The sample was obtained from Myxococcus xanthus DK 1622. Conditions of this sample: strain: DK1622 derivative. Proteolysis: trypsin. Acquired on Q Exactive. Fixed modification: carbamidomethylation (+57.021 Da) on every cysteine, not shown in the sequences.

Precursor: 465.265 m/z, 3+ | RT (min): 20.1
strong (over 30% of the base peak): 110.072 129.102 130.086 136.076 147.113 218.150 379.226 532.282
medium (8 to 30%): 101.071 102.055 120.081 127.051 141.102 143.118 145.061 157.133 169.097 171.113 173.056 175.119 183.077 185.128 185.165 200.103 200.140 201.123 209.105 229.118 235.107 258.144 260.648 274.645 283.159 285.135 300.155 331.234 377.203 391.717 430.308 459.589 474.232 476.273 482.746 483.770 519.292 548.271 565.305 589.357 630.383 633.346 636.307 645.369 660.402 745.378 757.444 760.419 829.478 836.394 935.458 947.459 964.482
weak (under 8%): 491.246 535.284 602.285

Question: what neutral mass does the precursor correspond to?
The m/z less the proton mass (1.00728), all multiplied by 3, is 1392.773 Da.

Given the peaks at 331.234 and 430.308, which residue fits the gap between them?
Measured gap 99.074 versus residue mass 99.068: a match to valine (V).

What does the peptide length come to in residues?
Number of residues: 13.

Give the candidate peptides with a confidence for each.
KDIAHAQAEVLAK [99%]

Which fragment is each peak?
| m/z | ion |
|---|---|
| 129.102 | y1-H2O |
| 110.072 | Imm-H |
| 147.113 | y1 |
| 130.086 | y1-NH3 |
| 218.150 | y2 |
| 532.282 | b10++ |
| 633.346 | y12++ |
| 483.770 | y9++ |
| 459.589 | prec-NH3+++ |
| 474.232 | b9-NH3++ |
| 482.746 | b9++ |
| 201.123 | y2-NH3 |
| 274.645 | b5-NH3++ |
| 630.383 | y6 |
| 829.478 | y8 |
| 101.071 | Imm-Q |
| 157.133 | internal IA-CO |
| 331.234 | y3 |
| 283.159 | b5++ |
| 102.055 | Imm-E |
| 200.103 | internal AQ |
| 519.292 | y10++ |
| 200.140 | y2-H2O |
| 209.105 | internal AH |
| 185.128 | internal IA |
| 947.459 | b9-NH3 |
| 229.118 | internal DI |
| 964.482 | b9 |
| 300.155 | internal DIA |
| 430.308 | y4 |
| 565.305 | b5 |

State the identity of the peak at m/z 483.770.
The m/z 483.770 peak is y9++, meaning the last 9 residues (HAQAEVLAK), charge 2+.

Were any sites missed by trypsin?
The number of missed sites is 1: after K1.

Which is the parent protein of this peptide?
Inner membrane protein YqiK (MXAN_3571, Q1D6G2), residues 598 to 610.

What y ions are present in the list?
y1, y2, y3, y4, y6, y8, y9, y10 and y12.